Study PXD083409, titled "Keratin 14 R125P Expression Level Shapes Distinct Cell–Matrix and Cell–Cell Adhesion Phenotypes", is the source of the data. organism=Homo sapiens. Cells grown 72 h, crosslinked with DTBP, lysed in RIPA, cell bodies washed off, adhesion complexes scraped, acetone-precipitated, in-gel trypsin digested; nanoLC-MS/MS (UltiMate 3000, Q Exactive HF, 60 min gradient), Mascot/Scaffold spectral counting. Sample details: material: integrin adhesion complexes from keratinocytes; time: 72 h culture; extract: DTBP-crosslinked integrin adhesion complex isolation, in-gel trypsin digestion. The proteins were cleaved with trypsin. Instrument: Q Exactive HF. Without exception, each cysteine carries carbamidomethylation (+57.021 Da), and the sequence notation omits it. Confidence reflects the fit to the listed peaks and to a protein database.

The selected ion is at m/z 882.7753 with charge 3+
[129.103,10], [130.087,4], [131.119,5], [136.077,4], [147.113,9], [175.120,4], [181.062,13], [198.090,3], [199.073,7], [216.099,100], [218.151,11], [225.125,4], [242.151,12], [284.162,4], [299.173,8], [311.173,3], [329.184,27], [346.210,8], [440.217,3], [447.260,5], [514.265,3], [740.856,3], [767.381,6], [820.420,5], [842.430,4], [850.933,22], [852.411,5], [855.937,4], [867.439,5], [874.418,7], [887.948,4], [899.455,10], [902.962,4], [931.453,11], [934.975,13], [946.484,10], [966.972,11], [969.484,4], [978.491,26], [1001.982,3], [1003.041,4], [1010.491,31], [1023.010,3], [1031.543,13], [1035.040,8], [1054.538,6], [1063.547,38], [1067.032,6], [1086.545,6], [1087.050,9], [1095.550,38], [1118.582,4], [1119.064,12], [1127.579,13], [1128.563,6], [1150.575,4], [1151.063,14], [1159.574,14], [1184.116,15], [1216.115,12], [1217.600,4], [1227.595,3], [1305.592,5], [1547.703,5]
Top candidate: SQLQGLSASAGLLEQM(+15.99)RHM(+15.99)ETQAK
Confidence: very strong, 99%
PTMs: oxidation on M16 and oxidation on M19; Calculated mass: 2645.2901 Da; Matched intensity: 74%; Cleavages seen: 11 of 23; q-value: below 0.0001; Protein match: Laminin subunit alpha-3 (LAMA3, Q16787); Residues: 1845-1868; Measured neutral mass: 2645.304 Da
Ions assigned: y1 = 147.113; y2 = 218.151; y3 = 346.210; y4 = 447.260; y16(2+) = 931.453; y17(2+) = 966.972; y18(2+) = 1010.491; y19(2+) = 1067.032; y20(2+) = 1095.550; y21(2+) = 1159.574; y22(2+) = 1216.115; b2 = 216.099; b3 = 329.184; b5 = 514.265; b21(2+) = 1151.063; y1-H2O = 129.103; y1-NH3 = 130.087; y10-CH4SO = 1227.595; y16-CH4SO(2+) = 899.455; y17-CH4SO(2+) = 934.975; y18-CH4SO(2+) = 978.491; y18-NH3(2+) = 1001.982; y19-CH4SO(2+) = 1035.040; y20-CH4SO(2+) = 1063.547; y20-H2O(2+) = 1086.545; y21-CH4SO(2+) = 1127.579; y21-H2O(2+) = 1150.575; y22-CH4SO(2+) = 1184.116; b2-H2O = 198.090; b2-NH3 = 199.073; b3-H2O = 311.173; b4-NH3 = 440.217; QL internal = 242.151; LQG internal = 299.173; y20-H2O(2+)+i = 1087.050